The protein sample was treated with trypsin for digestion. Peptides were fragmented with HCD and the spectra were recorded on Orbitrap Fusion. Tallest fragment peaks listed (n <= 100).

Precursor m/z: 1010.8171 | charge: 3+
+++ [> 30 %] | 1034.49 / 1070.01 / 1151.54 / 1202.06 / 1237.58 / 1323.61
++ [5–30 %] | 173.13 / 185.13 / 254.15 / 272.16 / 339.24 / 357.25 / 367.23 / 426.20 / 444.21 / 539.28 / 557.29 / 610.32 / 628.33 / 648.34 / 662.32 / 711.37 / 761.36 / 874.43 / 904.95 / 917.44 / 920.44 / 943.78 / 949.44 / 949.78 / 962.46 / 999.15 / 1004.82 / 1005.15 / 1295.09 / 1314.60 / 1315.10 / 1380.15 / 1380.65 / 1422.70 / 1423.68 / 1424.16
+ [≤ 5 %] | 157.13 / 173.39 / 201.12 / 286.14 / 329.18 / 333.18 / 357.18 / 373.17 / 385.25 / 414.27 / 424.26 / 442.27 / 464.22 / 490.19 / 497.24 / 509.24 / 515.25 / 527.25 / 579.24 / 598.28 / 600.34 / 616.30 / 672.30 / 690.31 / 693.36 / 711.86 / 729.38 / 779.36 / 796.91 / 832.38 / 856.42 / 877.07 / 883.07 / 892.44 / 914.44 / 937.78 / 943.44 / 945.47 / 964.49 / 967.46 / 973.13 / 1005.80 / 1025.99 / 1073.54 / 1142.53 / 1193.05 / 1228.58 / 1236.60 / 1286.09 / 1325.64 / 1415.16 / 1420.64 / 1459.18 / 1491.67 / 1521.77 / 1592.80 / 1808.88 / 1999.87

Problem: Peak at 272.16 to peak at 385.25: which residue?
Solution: A difference of 113.09 is observed; it matches leucine or isoleucine (L/I), residue mass 113.08.

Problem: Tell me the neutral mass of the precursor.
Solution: Computed: 3029.429 Da. Method: (m/z − 1.00728) × 3.

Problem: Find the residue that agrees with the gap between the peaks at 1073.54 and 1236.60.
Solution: Here the gap is 163.06, a match for tyrosine (Y) with its residue mass of 163.06.

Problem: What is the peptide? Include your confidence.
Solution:
* IASIGN[Deamidated]ATYAGSDSEAVVSYRPGDLAMGEK (confidence 0.99)

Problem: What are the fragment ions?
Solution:
157.13: a2+
173.13: internal-SI-CO
185.13: b2+
201.12: internal-SI
254.15: b3-H2O+
272.16: b3+
286.14: internal-IGN[Deamidated]
329.18: internal-ASIG
333.18: y3+
357.18: internal-IGN[Deamidated]A
357.25: a4+
367.23: b4-H2O+
373.17: internal-SIGN[Deamidated]
385.25: b4+
414.27: a5+
424.26: b5-H2O+
442.27: b5+
464.22: y4+
539.28: b6-H2O+
557.29: b6+
600.34: a7+
610.32: b7-H2O+
628.33: b7+
648.34: y6+
662.32: y12++
711.37: b8-H2O+
711.86: y13++
729.38: b8+
796.91: y15++
874.43: b9-H2O+
892.44: b9+
904.95: y17++
917.44: y9+
920.44: y27+++
945.47: b10-H2O+
949.44: y28+++
949.78: y28+++ iso1
962.46: y18++
973.13: y29+++
1004.82: prec-H2O+++
1005.15: prec-NH3+++
1034.49: y20++
1070.01: y21++
1073.54: y10+
1142.53: y22-H2O++
1151.54: y22++
1193.05: y23-H2O++
1202.06: y23++
1228.58: y24-H2O++
1236.60: y11+
1237.58: y24++
1286.09: y25-H2O++
1295.09: y25++
1314.60: y26-H2O++
1315.10: y26-NH3++
1380.15: y27++
1380.65: y27++ iso1
1422.70: y13+
1459.18: y29++
1491.67: b16-H2O+
1521.77: y14+
1592.80: y15+
1808.88: y17+